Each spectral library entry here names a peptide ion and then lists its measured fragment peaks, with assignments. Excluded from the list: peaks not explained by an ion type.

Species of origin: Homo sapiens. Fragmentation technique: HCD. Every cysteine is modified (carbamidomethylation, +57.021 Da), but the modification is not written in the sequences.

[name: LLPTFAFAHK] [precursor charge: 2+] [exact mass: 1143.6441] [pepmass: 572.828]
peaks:
84.0815: 7.0 [imm K-NH3]
86.0970: 100.0 [imm L/I]
110.0716: 7.0 [imm H]
120.0810: 21.9 [imm F]
129.1024: 6.5 [y1-H2O+]
147.1128: 6.9 [y1+]
171.1131: 16.7 [PT-CO internal]
199.1080: 19.5 [PT internal]
199.1804: 46.9 [a2+]
227.1761: 14.1 [b2+]
284.1716: 5.7 [y2+]
355.2090: 4.9 [y3+]
459.7451: 51.0 [y8++]
502.2794: 11.7 [y4+]
720.3821: 27.0 [y6+]
821.4283: 19.6 [y7+]
918.4797: 28.8 [y8+]
Conf.: near certain, 99%

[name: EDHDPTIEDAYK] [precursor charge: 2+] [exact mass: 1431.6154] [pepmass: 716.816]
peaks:
110.0722: 4.6 [imm H]
129.1029: 4.9 [y1-H2O+]
130.0869: 2.6 [y1-NH3+]
136.0763: 5.4 [imm Y]
147.1133: 7.8 [y1+]
253.0941: 9.3 [DH internal]
310.1777: 5.1 [y2+]
364.1265: 7.5 [b3-H2O+]
381.2150: 8.5 [y3+]
382.1376: 10.5 [b3+]
479.1542: 20.8 [b4-H2O+]
496.2447: 4.3 [y4+]
497.1654: 29.1 [b4+]
594.7835: 25.4 [y10++]
625.2843: 3.2 [y5+]
652.2966: 4.3 [y11++]
707.8126: 100.0 [prec-H2O++]
738.3663: 2.0 [y6+]
790.3475: 2.3 [b7-H2O+]
808.3541: 2.4 [b7+]
839.4157: 2.9 [y7+]
936.4705: 38.0 [y8+]
1034.4135: 2.1 [b9-H2O+]
1051.4990: 13.0 [y9+]
1105.4523: 2.0 [b10-H2O+]
1286.5325: 3.1 [b11+]
Conf.: near certain, 99%

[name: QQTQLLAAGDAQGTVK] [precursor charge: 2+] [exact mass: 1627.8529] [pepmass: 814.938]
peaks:
129.1024: 14.6 [y1-H2O+]
230.1146: 11.4 [QT internal]
239.1147: 10.1 [b2-H2O+]
240.0993: 9.3 [b2-NH3+]
257.1259: 11.9 [b2+]
340.1631: 9.7 [b3-H2O+]
341.1469: 14.5 [b3-NH3+]
358.1740: 9.0 [b3+]
469.2014: 45.6 [b4-NH3+]
581.3084: 12.0 [b5-H2O+]
582.2926: 38.0 [b5-NH3+]
603.3526: 24.7 [y6+]
694.3913: 12.6 [b6-H2O+]
718.3623: 9.2 [y7+]
766.4089: 8.2 [b7-NH3+]
775.3958: 59.4 [y8+]
805.9297: 50.6 [prec-H2O++]
846.4243: 58.9 [y9+]
917.4697: 100.0 [y10+]
1030.5627: 54.5 [y11+]
1143.6520: 32.2 [y12+]
1271.6879: 10.6 [y13+]
1372.7634: 27.2 [y14+]
Conf.: near certain, 99%

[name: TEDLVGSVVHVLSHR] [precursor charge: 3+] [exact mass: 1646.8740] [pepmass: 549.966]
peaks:
173.1280: 27.0 [LS-CO internal]
175.1183: 21.7 [y1+]
185.1644: 29.2 [LV-CO internal]
191.1021: 51.9 [y3-H2O++]
201.1230: 45.9 [LS internal]
203.1023: 100.0 [a2+]
213.1592: 14.8 [LV internal]
229.1176: 32.6 [DL internal]
231.0966: 58.4 [b2+]
346.1236: 57.3 [b3+]
374.7140: 27.7 [y6++]
399.2109: 16.7 [y3+]
512.2940: 32.9 [y4+]
545.8088: 82.7 [y10++]
595.3422: 64.8 [y11++]
611.3638: 33.6 [y5+]
709.4011: 44.0 [y13++]
748.4210: 56.1 [y6+]
847.4903: 26.1 [y7+]
1090.6129: 33.4 [y10+]
Conf.: near certain, 99%